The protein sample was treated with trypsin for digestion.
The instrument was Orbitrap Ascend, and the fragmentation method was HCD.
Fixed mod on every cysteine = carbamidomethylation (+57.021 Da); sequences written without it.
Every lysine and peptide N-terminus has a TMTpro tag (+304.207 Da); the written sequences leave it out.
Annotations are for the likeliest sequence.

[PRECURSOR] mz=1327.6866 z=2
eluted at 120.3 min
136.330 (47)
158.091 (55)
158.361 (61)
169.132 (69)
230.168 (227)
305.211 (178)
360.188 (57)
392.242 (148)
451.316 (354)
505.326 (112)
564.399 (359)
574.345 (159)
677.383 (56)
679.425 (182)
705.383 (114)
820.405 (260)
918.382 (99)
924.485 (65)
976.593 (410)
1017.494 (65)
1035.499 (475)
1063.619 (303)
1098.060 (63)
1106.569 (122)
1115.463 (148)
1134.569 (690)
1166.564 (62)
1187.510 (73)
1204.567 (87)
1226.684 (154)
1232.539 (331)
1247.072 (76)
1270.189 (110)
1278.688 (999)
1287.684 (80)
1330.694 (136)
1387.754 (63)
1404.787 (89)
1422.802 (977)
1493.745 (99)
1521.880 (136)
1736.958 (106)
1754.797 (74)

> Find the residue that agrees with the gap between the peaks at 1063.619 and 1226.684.
Measured gap 163.065 versus residue mass 163.063: a match to tyrosine (Y).

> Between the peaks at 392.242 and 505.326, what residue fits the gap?
The match is leucine or isoleucine (L/I): gap 113.084, residue mass 113.084.

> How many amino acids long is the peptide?
Length: 18 residues.

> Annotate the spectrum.
- y1, 451.316
- y2, 564.399
- y3, 679.425
- y6, 976.593
- y7, 1063.619
- y8, 1226.684
- y10, 1422.802
- y11, 1521.880
- y13, 1736.958
- b1, 392.242
- b2, 505.326
- b5, 918.382
- b8, 1232.539
- y10-H2O, 1404.787
- b3-H3PO4, 574.345
- b4-H3PO4, 705.383
- b5-H3PO4, 820.405
- b7-H3PO4, 1035.499
- b7-H2O, 1115.463
- b8-H3PO4, 1134.569
- b10-H3PO4, 1330.694
- b11-H3PO4, 1493.745
- p-H3PO4++, 1278.688
- int PVY, 360.188
- whole tag, 305.211

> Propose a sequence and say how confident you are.
SLS(ph)MDSQVPVYSPSIDLK (99%)

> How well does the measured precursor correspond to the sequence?
Using the theoretical m/z of 1327.6858, one obtains an error of +0.6 ppm.

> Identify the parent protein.
Zinc finger and BTB domain-containing protein 21 (ZBTB21, Q9ULJ3, Homo sapiens), residues 343 to 360.

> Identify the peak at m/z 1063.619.
The signal at m/z 1063.619 is annotated y7: the last 7 residues (SPSIDLK), charge 1+.